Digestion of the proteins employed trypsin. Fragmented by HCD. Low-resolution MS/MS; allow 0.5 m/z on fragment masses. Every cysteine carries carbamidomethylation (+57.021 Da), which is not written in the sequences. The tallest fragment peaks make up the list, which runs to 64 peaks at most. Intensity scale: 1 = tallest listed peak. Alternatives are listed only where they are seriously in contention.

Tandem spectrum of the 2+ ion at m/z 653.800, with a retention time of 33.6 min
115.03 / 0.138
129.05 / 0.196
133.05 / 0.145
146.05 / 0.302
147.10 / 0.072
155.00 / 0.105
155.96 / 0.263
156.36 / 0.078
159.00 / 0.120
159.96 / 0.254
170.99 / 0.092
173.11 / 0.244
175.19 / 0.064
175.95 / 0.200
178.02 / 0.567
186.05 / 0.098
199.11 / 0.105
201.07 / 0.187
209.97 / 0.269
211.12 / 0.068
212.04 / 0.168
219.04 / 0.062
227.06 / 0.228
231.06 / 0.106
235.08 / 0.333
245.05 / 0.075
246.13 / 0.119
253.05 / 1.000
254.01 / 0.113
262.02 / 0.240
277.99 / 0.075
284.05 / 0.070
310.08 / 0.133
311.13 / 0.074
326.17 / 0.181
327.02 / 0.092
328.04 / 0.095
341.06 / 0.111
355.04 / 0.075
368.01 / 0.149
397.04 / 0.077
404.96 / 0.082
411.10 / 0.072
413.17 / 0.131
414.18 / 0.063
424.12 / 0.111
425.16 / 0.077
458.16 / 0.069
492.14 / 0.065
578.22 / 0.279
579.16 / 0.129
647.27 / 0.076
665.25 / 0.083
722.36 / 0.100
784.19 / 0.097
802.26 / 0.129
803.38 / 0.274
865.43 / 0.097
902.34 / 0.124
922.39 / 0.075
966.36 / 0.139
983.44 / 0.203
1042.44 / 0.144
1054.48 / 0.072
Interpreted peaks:
- 253.05: y2
- 235.08: y2-18
- 578.22: y5
- 155.96: y1
- 212.04: b3
- 368.01: y3
- 966.36: y9
- 115.03: b2
- 579.16: y5+i
- 341.06: b4
- 424.12: b5-18
- 865.43: y8
- 665.25: y6
- 647.27: y6-18
- 922.39: b10-17
- 1054.48: b11
Candidates: {"GGPETEASPLDPH": "confident, 99%"}
Elemental formula: C55H83N15O22 | Theoretical neutral mass: 1305.5837 Da | Bonds covered: 9 of 12 | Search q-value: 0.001 | Neutral mass: 1305.585 Da